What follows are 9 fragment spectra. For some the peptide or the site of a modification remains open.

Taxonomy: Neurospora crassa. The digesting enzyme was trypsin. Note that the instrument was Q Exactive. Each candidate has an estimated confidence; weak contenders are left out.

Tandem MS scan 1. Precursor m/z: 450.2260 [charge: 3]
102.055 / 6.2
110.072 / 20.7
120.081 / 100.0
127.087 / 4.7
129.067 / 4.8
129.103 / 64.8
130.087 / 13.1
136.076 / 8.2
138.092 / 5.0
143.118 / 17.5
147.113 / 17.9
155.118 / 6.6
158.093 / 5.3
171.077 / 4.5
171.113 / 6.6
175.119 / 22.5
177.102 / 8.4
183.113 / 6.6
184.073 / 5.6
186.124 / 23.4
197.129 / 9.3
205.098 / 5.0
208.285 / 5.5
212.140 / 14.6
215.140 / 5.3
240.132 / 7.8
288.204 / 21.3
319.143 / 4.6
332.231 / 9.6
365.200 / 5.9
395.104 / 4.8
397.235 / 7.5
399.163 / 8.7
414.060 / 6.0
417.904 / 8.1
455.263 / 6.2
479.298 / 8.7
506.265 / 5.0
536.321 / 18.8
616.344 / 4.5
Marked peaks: y1 147.113 | y3 332.231 | y4 479.298 | y5 536.321 | y1-H2O 129.103 | y1-NH3 130.087 | b2-H3PO4 171.077 | immonium F 120.081
Sequence: TS[+79.9663]IFGNLGFGKK
Confidence: leaning, 75%
Alternative assignments: T[+79.9663]SIFGNLGFGKK (doubtful, 15%)
Protein match: PH domain-containing protein (NCU00935, Q7SFB2)
Organism: Neurospora crassa
Observed mass: 1347.656 Da

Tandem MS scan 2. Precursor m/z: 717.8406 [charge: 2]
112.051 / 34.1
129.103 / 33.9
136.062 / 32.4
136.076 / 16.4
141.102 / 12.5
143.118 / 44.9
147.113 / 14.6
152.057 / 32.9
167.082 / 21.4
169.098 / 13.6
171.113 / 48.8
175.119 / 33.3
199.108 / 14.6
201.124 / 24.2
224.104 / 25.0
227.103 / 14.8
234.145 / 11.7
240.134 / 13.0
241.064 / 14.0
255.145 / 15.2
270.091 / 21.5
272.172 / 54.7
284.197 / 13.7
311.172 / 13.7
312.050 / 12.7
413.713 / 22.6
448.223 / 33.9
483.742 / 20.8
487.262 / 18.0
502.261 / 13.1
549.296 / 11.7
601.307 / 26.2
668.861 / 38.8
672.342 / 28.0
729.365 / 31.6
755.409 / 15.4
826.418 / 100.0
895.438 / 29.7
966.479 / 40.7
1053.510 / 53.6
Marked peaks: y1 175.119 | y2 272.172 | y4 487.262 | y5 601.307 | y6 672.342 | y7 729.365 | y8 826.418 | y8++ 413.713 | b2 171.113 | b3 284.197 | y2-NH3 255.145 | y9-H3PO4 895.438 | y9-H3PO4++ 448.223 | y10-H3PO4 966.479 | y10-H3PO4++ 483.742 | y11-H3PO4 1053.510 | a2 143.118 | LS internal 201.124
Sequence: GLLSAS[+79.9663]PGANSQPR
Confidence: confident, 99%
Alternative assignments: none found
PTMs: phosphorylation on S6
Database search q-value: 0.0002
Protein match: Elongin-A (NCU03308, Q7SEN6)
Organism: Neurospora crassa
Observed mass: 1433.667 Da

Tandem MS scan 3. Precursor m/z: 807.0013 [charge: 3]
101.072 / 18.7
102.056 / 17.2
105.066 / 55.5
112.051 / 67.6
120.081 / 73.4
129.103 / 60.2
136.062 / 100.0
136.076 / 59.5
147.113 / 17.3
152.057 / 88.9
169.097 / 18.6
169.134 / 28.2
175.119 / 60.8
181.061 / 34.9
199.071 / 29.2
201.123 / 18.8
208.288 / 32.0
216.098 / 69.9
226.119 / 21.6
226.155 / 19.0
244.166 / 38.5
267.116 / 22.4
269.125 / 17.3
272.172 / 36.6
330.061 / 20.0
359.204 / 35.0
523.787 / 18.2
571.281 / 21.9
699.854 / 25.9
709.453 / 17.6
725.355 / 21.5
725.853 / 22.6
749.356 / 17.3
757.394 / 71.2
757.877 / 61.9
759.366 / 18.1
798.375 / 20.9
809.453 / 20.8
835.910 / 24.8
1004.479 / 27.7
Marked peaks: y1 175.119 | y2 272.172 | y6 809.453 | b2 216.098 | y9-H3PO4++ 523.787 | b2-NH3 199.071 | immonium Q 101.072 | immonium E 102.056 | immonium F 120.081 | immonium Y 136.076
Sequence: SQSSY[+79.9663]GGGTPGSEPAS[+79.9663]PHFRPR
Confidence: doubtful, 15%
Alternative assignments: SQSS[+79.9663]YGGGTPGSEPAS[+79.9663]PHFRPR (doubtful, 15%); SQS[+79.9663]SYGGGTPGSEPAS[+79.9663]PHFRPR (doubtful, 10%); SQSSYGGGT[+79.9663]PGSEPAS[+79.9663]PHFRPR (doubtful, 10%); none of these (tentative, 50%)
Observed mass: 2417.982 Da

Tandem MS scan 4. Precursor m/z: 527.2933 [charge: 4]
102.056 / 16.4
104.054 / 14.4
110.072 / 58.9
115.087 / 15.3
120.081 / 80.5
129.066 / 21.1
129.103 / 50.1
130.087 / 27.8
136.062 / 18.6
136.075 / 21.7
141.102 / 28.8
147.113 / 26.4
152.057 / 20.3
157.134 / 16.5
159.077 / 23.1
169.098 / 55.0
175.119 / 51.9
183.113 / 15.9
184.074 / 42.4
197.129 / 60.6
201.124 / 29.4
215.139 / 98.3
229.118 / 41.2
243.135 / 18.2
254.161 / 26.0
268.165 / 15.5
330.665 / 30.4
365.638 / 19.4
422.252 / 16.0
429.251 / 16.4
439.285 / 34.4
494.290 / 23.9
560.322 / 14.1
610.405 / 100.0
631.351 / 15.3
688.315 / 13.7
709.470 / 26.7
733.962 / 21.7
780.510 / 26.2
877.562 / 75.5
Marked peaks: y1 147.113 | y5 610.405 | y6 709.470 | y7 780.510 | y8 877.562 | y8++ 439.285 | b2 243.135 | y1-H2O 129.103 | y1-NH3 130.087 | a1 102.056 | a2 215.139 | APV internal 268.165 | PVRS[+79.9663]PA internal 688.315
Sequence: EILDAPVRS[+79.9663]PAPAVPRPIK
Confidence: fairly confident, 90%
Alternative assignments: none found
PTMs: phosphorylation on S9
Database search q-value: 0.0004
Protein match: Zn(2)-C6 fungal-type domain-containing protein (NCU02012, Q7SFM0)
Organism: Neurospora crassa
Observed mass: 2105.144 Da

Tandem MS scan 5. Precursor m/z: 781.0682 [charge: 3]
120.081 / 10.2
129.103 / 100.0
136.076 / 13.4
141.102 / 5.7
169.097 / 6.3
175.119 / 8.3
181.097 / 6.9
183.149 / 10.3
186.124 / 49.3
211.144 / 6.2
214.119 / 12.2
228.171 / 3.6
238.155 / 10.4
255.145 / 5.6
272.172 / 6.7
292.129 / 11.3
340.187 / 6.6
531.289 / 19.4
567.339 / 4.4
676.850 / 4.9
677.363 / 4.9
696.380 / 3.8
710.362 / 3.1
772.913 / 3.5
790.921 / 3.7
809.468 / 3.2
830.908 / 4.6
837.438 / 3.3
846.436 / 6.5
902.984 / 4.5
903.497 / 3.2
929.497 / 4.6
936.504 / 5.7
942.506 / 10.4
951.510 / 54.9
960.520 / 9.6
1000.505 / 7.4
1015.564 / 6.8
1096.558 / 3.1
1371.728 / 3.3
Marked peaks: y1 175.119 | y2 272.172 | y5 531.289 | y8 846.436 | y15++ 830.908 | y18++ 1000.505 | b2 214.119 | y2-NH3 255.145 | y13-H3PO4++ 676.850 | y17-H3PO4++ 902.984 | y18-H3PO4++ 951.510 | y19-H3PO4++ 1015.564 | a2 186.124 | PI-CO internal 183.149 | PI internal 211.144 | VK internal 228.171 | PIE internal 340.187
Sequence: NVKPIEPIPRPSS[+79.9663]VTDATSPR
Confidence: tentative, 40%
Alternative assignments: NVKPIEPIPRPS[+79.9663]SVTDATSPR (doubtful, 25%); NVKPIEPIPRPSSVT[+79.9663]DATSPR (doubtful, 25%)
Protein match: COPII coat assembly protein sec16 (sec16, Q9HEC9)
Organism: Neurospora crassa
Observed mass: 2340.183 Da

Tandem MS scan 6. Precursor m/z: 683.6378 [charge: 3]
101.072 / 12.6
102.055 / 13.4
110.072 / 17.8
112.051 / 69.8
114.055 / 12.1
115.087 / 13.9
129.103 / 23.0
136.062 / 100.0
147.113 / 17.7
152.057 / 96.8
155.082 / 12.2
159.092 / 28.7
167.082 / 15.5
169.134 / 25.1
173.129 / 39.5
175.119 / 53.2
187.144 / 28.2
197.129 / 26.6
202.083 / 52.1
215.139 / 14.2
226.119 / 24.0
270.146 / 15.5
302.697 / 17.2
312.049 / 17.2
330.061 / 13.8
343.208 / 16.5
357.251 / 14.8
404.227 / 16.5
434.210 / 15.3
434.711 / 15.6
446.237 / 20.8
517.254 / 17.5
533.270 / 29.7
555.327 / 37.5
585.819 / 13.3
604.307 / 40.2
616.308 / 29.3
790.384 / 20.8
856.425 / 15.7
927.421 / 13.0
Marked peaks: y1 175.119 | y4 446.237 | y5 533.270 | y6 604.307 | y7 790.384 | y16++ 856.425 | b1 114.055 | b11-H3PO4++ 517.254 | immonium Q 101.072 | immonium W 159.092
Sequence: [+42.0106]-AGS[+79.9663]SPARPNGNQWASPSSR
Confidence: tentative, 50%
Alternative assignments: [+42.0106]-AGSS[+79.9663]PARPNGNQWASPSSR (tentative, 40%)
Protein match: mRNA export factor GLE1 (gle-1, Q1K841)
Organism: Neurospora crassa
Observed mass: 2047.892 Da

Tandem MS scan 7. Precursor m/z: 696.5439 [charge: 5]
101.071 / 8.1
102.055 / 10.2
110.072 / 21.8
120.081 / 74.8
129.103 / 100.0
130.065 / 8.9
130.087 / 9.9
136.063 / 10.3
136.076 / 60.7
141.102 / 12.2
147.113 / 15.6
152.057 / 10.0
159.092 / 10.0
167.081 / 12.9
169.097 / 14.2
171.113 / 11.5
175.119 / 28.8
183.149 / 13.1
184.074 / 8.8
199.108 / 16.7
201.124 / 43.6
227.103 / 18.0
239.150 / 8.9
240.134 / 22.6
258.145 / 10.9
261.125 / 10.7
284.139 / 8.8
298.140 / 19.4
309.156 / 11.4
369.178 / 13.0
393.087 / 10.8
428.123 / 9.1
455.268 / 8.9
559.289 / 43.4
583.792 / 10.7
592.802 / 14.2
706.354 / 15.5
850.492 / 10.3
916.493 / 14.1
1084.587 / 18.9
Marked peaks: y1 147.113 | y4 559.289 | y5 706.354 | y7 916.493 | y9 1084.587 | b2 261.125 | b3 428.123 | y1-H2O 129.103 | y1-NH3 130.087 | y2-H2O 258.145 | AAP internal 240.134 | PEA internal 298.140 | PEAA internal 369.178 | PIFP internal 455.268 | immonium Q 101.071 | immonium E 102.055 | immonium F 120.081 | immonium Y 136.076 | immonium W 159.092
Sequence: YPS[+79.9663]PPKDMWYKVPEAAPTQKPAPIFPWEK
Confidence: fairly confident, 85%
Alternative assignments: none of these (doubtful, 15%)
PTMs: phosphorylation on S3
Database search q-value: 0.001
Protein match: Glycogenin (gnn, V5ILS6)
Organism: Neurospora crassa
Observed mass: 3477.683 Da

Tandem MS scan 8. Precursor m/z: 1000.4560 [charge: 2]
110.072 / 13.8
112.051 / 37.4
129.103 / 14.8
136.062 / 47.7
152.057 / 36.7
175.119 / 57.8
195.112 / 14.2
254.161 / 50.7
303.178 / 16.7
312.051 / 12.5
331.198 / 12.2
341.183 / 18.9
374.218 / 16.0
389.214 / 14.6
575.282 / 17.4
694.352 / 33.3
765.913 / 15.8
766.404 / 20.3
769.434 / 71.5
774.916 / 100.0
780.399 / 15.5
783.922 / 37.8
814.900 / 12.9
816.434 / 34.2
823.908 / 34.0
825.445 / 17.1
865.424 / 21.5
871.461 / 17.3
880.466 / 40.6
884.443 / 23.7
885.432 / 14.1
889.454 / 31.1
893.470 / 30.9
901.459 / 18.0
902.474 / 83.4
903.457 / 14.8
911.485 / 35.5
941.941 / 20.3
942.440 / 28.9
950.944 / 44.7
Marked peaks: y1 175.119 | y3 303.178 | y4 374.218 | y8 769.434 | y16++ 823.908 | y16-H3PO4++ 774.916 | y16-H2O++ 814.900 | y17-H3PO4++ 865.424
Sequence: ATT[+79.9663]PGLTGRES[+79.9663]PQAVAGAR
Confidence: leaning, 70%
Alternative assignments: AT[+79.9663]TPGLTGRES[+79.9663]PQAVAGAR (doubtful, 10%); ATT[+79.9663]PGLT[+79.9663]GRESPQAVAGAR (doubtful, 5%); none of these (doubtful, 15%)
Protein match: Karyogamy protein (NCU08600, Q7SDG2)
Organism: Neurospora crassa
Observed mass: 1998.897 Da

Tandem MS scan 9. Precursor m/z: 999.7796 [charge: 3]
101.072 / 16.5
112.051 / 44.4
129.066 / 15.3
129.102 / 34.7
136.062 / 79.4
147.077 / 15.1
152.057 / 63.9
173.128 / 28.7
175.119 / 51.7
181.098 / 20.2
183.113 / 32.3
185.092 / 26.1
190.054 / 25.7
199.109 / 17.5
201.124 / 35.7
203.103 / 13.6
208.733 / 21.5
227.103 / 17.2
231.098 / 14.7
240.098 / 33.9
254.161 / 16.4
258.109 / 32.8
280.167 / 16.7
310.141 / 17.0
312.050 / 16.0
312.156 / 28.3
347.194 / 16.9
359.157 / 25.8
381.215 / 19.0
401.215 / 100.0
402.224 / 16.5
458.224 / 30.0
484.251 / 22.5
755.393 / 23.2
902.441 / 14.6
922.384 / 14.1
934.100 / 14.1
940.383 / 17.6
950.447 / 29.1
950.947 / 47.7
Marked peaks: y1 175.119 | y3 401.215 | b2 201.124 | b4 458.224 | b7 755.393 | y4-H3PO4 484.251 | y8-H3PO4 940.383 | b2-H2O 183.113 | b3-H2O 312.156 | a2 173.128 | TEQ internal 359.157 | immonium Q 101.072
Sequence: VTEQPTVTTGPETTTTTTLS[+79.9663]TSTT[+79.9663]PER
Confidence: tentative, 55%
Alternative assignments: VTEQPTVTTGPETTTTTTLST[+79.9663]STT[+79.9663]PER (doubtful, 10%); VTEQPTVTTGPETTTTTTLSTS[+79.9663]TT[+79.9663]PER (doubtful, 5%); none of these (doubtful, 30%)
Observed mass: 2996.317 Da